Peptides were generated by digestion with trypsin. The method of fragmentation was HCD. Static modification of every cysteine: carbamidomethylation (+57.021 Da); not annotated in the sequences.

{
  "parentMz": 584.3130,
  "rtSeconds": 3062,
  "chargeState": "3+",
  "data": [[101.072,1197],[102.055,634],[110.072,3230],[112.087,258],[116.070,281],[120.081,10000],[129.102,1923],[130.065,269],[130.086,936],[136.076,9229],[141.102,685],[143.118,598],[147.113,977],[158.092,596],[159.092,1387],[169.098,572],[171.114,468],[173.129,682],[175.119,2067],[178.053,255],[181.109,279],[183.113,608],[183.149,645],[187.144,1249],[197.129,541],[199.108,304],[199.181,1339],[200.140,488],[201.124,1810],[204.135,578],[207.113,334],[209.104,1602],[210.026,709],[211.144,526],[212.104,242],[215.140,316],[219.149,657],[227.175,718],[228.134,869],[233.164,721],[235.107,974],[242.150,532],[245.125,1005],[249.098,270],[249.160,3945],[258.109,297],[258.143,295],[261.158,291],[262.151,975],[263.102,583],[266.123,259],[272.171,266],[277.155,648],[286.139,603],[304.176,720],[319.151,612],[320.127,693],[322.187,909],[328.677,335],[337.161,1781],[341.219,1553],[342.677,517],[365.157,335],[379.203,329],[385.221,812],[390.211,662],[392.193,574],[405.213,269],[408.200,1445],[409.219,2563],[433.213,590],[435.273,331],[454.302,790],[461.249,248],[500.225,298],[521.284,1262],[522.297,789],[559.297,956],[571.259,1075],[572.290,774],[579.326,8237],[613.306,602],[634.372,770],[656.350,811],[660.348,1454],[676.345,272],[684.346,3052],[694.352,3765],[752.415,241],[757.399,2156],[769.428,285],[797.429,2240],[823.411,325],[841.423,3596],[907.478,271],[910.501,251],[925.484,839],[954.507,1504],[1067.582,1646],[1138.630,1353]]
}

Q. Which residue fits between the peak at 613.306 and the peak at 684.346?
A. Peak-to-peak difference 71.040; matches alanine (A), residue mass 71.037.

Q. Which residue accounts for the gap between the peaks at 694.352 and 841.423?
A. The gap amounts to 147.071; the matching residue is phenylalanine (F) at residue mass 147.068.

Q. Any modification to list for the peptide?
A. Yes, the peptide bears deamidation on N10.

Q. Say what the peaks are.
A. 101.072 = Imm-Q; 110.072 = Imm-H; 112.087 = Imm-R-NH3; 120.081 = Imm-F; 136.076 = Imm-Y; 143.118 = int(GL-CO); 158.092 = y1-NH3; 171.114 = int(GL); 175.119 = y1; 181.109 = int(HA-CO); 199.181 = int(LI-CO); 207.113 = int(YA-CO); 209.104 = int(HA); 227.175 = int(LI); 233.164 = int(IF-CO); 235.107 = int(YA); 245.125 = y2-NH3; 249.160 = a2; 261.158 = int(IF); 262.151 = y2; 263.102 = int(FN(deam)); 266.123 = int(QH); 277.155 = b2; 286.139 = int(N(deam)GL); 320.127 = int(FN(deam)G); 322.187 = int(HAL); 337.161 = int(AQH); 342.677 = b6++; 390.211 = b7-H2O++; 392.193 = y3-NH3; 405.213 = int(GLFS); 408.200 = int(AQHA); 409.219 = y3; 435.273 = int(HALI); 500.225 = int(YAQH); 579.326 = y5; 613.306 = b5; 656.350 = a6; 676.345 = y6-H2O; 684.346 = b6; 694.352 = y6; 797.429 = b7; 823.411 = y7-H2O; 841.423 = y7; 954.507 = y8; 1067.582 = y9; 1138.630 = y10

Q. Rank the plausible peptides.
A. LYAQHALIFN(deam)GLFSR
Conf.: 99%

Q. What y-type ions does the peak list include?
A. y1, y2, y3, y5, y6, y7, y8, y9 and y10.